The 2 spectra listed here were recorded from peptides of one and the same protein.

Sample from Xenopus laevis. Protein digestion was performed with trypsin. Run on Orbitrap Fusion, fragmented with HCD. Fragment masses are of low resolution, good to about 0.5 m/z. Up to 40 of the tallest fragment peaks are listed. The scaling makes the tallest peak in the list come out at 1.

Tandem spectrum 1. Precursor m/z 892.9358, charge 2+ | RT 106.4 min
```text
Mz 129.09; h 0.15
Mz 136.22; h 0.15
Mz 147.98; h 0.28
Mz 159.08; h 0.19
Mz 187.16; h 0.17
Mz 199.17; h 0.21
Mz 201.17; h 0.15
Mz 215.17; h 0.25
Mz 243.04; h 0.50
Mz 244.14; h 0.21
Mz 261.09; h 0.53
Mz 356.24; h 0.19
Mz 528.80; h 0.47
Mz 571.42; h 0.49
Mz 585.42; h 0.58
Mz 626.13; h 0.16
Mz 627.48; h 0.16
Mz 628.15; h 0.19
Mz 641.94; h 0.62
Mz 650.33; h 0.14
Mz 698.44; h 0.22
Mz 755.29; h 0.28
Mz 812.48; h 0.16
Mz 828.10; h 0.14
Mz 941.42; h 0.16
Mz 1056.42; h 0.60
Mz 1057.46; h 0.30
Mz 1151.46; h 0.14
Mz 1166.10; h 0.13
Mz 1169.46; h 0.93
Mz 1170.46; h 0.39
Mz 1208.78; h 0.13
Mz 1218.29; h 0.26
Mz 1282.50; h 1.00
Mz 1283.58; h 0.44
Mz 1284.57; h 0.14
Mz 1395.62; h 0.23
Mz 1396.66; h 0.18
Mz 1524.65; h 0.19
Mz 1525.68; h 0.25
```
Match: LDM[Oxidation]HLEGEDLLLEIE
Probability: 99%
Other possibilities: none in contention
Assigned peaks:
1282.50 b11
1169.46 b10
641.94 b11(2+)
1056.42 b9
585.42 b10(2+)
261.09 y2
528.80 b9(2+)
1283.58 b11 iso1
1170.46 b10 iso1
1057.46 b9 iso1
147.98 y1
755.29 b6
1395.62 b12
698.44 b12(2+)
1524.65 b13
1396.66 b12 iso1
626.13 b5
941.42 b8
201.17 a2
1151.46 b10-18

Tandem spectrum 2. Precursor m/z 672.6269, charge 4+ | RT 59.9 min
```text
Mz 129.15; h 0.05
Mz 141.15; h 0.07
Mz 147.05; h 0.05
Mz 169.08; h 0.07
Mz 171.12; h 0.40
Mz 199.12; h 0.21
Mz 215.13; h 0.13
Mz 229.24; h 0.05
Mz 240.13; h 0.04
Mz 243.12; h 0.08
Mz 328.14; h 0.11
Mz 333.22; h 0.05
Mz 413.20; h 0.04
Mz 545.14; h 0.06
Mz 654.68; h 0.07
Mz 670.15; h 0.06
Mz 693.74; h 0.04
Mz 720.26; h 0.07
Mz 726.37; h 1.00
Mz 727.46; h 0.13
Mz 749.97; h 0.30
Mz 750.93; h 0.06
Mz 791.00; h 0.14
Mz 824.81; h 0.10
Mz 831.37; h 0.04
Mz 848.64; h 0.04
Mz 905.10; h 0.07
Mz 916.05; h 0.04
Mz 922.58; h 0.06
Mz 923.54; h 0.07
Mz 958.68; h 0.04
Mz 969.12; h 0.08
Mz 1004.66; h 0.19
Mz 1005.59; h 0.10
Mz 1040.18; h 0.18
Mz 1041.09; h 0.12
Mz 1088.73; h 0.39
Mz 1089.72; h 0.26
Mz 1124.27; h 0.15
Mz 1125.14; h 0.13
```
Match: VVEIAPAAQLDLQLRDRLTHDSVK
Probability: 99%
Other possibilities: none in contention
Assigned peaks:
726.37 y19(3+)
171.12 a2
1088.73 y19(2+)
749.97 y20(3+)
199.12 b2
1004.66 y17(2+)
1040.18 y18(2+)
1124.27 y20(2+)
791.00 y13(2+)
328.14 b3
824.81 y22-18(3+) or y22-17(3+)
969.12 y16(2+)
905.10 y15(2+)
147.05 y1
229.24 y2-17
129.15 y1-18
333.22 y3
848.64 y14(2+)
413.20 a4

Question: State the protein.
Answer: Pyruvate carboxylase (pc.L, A0A974D4L2).

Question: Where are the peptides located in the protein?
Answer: VVEIAPAAQLDLQLRDRLTHDSVK (274-297), LDMHLEGEDLLLEIE (1163-1177).

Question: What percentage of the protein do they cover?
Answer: In residues: 39 of 1177, or 3%.